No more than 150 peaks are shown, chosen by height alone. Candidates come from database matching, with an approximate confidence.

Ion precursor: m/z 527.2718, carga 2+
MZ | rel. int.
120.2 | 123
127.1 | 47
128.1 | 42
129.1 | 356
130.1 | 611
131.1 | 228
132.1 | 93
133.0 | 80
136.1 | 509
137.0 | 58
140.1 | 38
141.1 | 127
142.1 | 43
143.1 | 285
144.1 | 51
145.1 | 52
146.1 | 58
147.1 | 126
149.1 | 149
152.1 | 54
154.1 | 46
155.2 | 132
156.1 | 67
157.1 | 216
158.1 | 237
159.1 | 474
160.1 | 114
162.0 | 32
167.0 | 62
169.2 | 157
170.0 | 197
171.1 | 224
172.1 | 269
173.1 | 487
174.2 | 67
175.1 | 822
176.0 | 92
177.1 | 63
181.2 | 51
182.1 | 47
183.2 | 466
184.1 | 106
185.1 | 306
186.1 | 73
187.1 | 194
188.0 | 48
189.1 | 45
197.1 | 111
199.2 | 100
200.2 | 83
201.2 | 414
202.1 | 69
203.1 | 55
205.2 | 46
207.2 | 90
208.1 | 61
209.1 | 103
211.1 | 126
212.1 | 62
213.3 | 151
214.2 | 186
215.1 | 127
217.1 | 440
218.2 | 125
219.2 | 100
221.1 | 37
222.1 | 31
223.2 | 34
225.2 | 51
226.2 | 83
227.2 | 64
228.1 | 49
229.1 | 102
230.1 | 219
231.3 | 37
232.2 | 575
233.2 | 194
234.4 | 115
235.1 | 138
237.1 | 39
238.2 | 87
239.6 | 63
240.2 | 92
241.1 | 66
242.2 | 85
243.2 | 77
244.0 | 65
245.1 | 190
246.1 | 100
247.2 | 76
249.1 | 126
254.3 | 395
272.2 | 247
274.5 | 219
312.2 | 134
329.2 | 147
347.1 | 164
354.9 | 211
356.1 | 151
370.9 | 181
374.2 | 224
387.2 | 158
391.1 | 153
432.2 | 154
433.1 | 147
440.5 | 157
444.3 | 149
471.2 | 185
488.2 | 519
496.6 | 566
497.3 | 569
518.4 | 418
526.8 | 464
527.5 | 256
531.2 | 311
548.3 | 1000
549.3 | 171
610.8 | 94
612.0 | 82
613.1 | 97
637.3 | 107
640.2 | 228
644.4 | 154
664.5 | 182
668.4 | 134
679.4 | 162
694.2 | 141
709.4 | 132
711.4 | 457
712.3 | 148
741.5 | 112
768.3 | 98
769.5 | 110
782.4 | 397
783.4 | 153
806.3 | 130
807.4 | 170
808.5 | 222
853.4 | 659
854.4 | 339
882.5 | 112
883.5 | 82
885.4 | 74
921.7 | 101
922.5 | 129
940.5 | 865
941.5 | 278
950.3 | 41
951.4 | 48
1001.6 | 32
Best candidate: ISAAYPFER
Confidence: 0.99
Modifications: none; Monoisotopic mass: 1052.5291 Da; Precursor mass error: -0.0 ppm; Bonds covered: 6 of 8; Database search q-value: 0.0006; From protein: Uncharacterized protein (MSMEI_5038, I7G6Z6); Position in protein: 84-92; Measured neutral mass: 1052.529 Da; Order not fixed by the main ion series: P6-E8
Annotated peaks:
mz,ion
548.3,y4
940.5,y8
175.1,y1
853.4,y7
136.1,imm(Y)
173.1,a2
183.2,b2-H2O
711.4,y5
518.4,p-H2O²⁺
201.2,b2
782.4,y6
254.3,b3-H2O
854.4,y7 isotope
941.5,y8 isotope
272.2,b3
158.1,y1-NH3
157.1,y1-H2O
549.3,y4 isotope
783.4,y6 isotope
712.3,y5 isotope
922.5,y8-H2O
120.2,imm(F)

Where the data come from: Sample: Mycolicibacterium smegmatis. Conditions of this sample: material: whole cells; medium: Middlebrook 7H9; time: mid-exponential phase (OD600 0.8); genotype: nagA deletion mutant. The sample was digested using trypsin. These spectra were measured on Orbitrap Fusion. Fragment masses are of low resolution, good to about 0.5 m/z.